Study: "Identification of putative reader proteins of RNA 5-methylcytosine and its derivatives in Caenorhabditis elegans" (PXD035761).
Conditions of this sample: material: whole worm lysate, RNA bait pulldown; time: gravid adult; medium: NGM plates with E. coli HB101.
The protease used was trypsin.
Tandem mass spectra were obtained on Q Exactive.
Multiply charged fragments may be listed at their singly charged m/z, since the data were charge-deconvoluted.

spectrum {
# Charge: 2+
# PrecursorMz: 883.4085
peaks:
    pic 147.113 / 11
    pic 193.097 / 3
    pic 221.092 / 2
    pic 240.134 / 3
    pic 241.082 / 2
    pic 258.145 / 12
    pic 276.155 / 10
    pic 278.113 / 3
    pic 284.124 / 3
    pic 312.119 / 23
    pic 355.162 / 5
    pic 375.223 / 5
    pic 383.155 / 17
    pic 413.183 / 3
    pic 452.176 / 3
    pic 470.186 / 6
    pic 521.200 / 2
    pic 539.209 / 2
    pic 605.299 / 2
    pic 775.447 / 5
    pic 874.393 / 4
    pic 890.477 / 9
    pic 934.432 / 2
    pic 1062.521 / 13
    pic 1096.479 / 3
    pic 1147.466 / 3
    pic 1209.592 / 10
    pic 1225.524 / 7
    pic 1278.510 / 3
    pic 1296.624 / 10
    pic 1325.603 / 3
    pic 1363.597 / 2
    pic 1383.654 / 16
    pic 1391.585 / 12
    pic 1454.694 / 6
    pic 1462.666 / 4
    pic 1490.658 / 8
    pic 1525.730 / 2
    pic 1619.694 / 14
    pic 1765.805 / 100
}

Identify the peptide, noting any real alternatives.
(pyro)-QEAASSFGDDRMLVEK (almost certain)

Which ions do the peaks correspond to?
147.113: y1, 241.082: b2, 258.145: y2-H2O, 276.155: y2, 284.124: a3, 312.119: b3, 355.162: a4, 375.223: y3, 383.155: b4, 452.176: b5-H2O, 470.186: b5, 539.209: b6-H2O, 605.299: y10++, 775.447: y6, 874.393: parent-H2O++, 890.477: y7, 1062.521: y9, 1147.466: b11, 1209.592: y10, 1278.510: b12, 1296.624: y11, 1363.597: a13, 1383.654: y12, 1391.585: b13, 1454.694: y13, 1462.666: a14, 1490.658: b14, 1525.730: y14, 1619.694: b15, 1765.805: parent

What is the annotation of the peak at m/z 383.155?
m/z 383.155, ion b4, the first 4 residues (QEAA), charge 1+.

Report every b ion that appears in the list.
b2, b3, b4, b5, b11, b12, b13, b14 and b15.